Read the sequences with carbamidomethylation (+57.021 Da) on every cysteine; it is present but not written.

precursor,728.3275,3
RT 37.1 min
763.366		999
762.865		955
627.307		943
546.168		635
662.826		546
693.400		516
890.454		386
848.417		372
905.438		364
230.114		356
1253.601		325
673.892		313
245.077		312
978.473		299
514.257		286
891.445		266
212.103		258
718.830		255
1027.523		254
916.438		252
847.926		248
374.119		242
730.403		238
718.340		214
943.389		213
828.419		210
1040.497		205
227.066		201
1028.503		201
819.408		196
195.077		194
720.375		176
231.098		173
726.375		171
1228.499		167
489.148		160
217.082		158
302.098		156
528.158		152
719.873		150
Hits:
#1 [Formyl]-SEEDGLAEAPEHGTTATFHR 0.30
#2 S[Formyl]EEDGLAEAPEHGTTATFHR 0.05
Observed mass: 2181.961 Da
Matched peaks (best match): {"217.082": "a(2)", "227.066": "b(2)-H2O", "245.077": "b(2)", "302.098": "internal-EDG", "374.119": "b(3)", "489.148": "b(4)", "514.257": "y(9) 2+", "528.158": "b(5)-H2O", "546.168": "b(5)", "627.307": "y(11) 2+", "662.826": "y(12) 2+", "718.340": "y(13)-H2O 2+", "718.830": "y(13)-NH3 2+", "762.865": "y(14) 2+", "763.366": "y(14) 2+ iso1", "819.408": "y(15) 2+", "847.926": "y(16) 2+", "890.454": "y(8)", "905.438": "y(17) 2+", "1027.523": "y(9)", "1253.601": "y(11)"}

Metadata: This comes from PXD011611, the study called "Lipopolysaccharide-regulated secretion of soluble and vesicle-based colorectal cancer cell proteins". Species: Homo sapiens. Sample conditions: health: colorectal cancer. The digest was prepared with trypsin. Data were collected with HCD fragmentation on Q Exactive.